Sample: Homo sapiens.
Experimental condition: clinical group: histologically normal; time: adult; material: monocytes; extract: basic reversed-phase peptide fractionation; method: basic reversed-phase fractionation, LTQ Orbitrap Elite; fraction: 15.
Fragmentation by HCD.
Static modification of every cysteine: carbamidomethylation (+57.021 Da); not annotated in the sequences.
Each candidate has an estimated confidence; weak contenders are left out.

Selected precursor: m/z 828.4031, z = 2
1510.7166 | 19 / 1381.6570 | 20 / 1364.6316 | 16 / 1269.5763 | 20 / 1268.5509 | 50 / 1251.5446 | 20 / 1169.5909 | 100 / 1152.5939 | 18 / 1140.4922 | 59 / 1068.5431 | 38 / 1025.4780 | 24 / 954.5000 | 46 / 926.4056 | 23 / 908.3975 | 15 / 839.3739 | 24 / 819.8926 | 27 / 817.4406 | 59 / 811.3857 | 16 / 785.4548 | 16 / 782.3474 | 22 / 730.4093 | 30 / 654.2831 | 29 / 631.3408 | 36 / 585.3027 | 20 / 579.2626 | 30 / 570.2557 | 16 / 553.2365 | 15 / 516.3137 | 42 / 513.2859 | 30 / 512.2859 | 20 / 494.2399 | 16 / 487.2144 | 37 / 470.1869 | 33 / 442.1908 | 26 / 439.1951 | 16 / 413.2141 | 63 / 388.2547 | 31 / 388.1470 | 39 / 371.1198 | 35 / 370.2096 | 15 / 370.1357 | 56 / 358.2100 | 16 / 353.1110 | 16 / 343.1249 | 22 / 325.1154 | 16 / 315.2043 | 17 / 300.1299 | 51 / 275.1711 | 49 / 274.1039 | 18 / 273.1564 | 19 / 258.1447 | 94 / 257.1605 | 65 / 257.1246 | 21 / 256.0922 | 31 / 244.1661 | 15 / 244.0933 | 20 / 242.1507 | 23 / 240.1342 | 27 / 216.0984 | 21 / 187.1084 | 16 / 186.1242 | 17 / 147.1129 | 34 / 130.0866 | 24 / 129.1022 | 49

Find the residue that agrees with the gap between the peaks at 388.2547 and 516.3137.
The gap equals 128.0590 and corresponds to glutamine (Q), which has a residue mass of 128.0586.

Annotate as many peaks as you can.
| m/z | ion |
|---|---|
| 129.1022 | y1-18 |
| 130.0866 | y1-17 |
| 147.1129 | y1 |
| 187.1084 | internal-SV |
| 216.0984 | internal-TN |
| 242.1507 | internal-QL |
| 244.0933 | internal-DQ |
| 256.0922 | b3-18 |
| 257.1605 | y2-18 |
| 258.1447 | y2-17 |
| 274.1039 | b3 |
| 275.1711 | y2 |
| 370.1357 | b4-18 |
| 370.2096 | internal-QLQ |
| 371.1198 | b4-17 |
| 388.1470 | b4 |
| 388.2547 | y3 |
| 439.1951 | internal-HSVD |
| 470.1869 | b5-17 |
| 487.2144 | b5 |
| 516.3137 | y4 |
| 570.2557 | b6-18 |
| 585.3027 | y10(2+) |
| 631.3408 | y5 |
| 730.4093 | y6 |
| 817.4406 | y7 |
| 819.8926 | p-17(2+) |
| 954.5000 | y8 |
| 1068.5431 | y9 |
| 1140.4922 | b11 |
| 1169.5909 | y10 |
| 1268.5509 | b12 |

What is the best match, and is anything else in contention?
N[Deamidated]GTNVTNHSVDQLQK (prob. 99%)

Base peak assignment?
m/z 1169.5909 is identified as y10, representing the last 10 residues (TNHSVDQLQK), charge 1+.

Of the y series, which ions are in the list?
y1, y2, y3, y4, y5, y6, y7, y8, y9 and y10.

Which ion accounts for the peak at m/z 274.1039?
m/z 274.1039, ion b3, the first 3 residues (NGT), charge 1+.